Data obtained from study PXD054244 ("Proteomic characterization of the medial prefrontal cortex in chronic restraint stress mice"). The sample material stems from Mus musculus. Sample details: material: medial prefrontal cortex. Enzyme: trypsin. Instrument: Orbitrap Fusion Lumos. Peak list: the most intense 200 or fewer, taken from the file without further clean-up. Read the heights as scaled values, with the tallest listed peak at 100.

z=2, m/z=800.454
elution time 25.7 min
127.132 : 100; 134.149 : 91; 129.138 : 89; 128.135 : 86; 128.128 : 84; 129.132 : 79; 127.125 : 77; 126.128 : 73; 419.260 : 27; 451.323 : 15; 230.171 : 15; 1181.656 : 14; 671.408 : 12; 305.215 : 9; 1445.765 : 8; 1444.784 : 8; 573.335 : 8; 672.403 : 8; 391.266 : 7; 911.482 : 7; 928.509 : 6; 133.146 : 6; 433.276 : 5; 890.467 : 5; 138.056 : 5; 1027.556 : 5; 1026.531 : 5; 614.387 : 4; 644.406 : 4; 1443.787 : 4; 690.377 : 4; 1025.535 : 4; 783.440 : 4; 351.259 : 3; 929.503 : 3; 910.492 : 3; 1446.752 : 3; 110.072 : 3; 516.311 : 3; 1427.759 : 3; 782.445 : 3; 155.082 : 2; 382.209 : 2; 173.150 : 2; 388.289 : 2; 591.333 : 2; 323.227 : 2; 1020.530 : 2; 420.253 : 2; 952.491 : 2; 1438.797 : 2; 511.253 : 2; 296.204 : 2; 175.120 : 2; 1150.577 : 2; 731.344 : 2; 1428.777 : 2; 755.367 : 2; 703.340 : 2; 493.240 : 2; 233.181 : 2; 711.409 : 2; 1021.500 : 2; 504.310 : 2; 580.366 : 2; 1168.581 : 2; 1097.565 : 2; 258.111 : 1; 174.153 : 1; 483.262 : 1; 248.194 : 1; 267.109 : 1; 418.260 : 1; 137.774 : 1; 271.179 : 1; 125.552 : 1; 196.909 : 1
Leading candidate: (+304.21)-NPGVQEGYK(+304.21)
ID confidence: secure
PTMs: a TMTpro tag on the N-terminus and a TMTpro tag on K9
Formula: C59[13C]14H116N14[15N]4O21
Backbone bonds with an ion: 7 of 8
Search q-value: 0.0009
Protein's organism: Mus musculus
Observed mass: 1598.893 Da
Order not shown by the fragments: Q5-E6
Fragment assignments: y1 = 451.323 | y2 = 614.387 | y3 = 671.408 | y5 = 928.509 | y8 = 1181.656 | y8++ = 591.333 | b1 = 419.260 | b2 = 516.311 | b3 = 573.335 | b4 = 672.403 | y5-H2O = 910.492 | b5-H2O = 782.445 | b5-NH3 = 783.440 | a1 = 391.266 | a4 = 644.406 | internal PG = 155.082 | internal QE = 258.111 | internal PGVQ = 382.209 | internal PGVQE = 511.253 | intact tag = 305.215 | reporter = 126.128 | reporter = 127.125 | reporter = 127.132 | reporter = 128.128 | reporter = 128.135 | reporter = 129.132 | reporter = 129.138 | reporter = 133.146 | reporter = 134.149
Likely interfering peptide: (+304.21)-QAADAEMEK(+304.21) (2+, m/z 800.93): b2 = 504.310 | y2 = 580.366 | b4 = 690.377 | y3 = 711.409 | y5 = 911.482 | b7 = 1021.500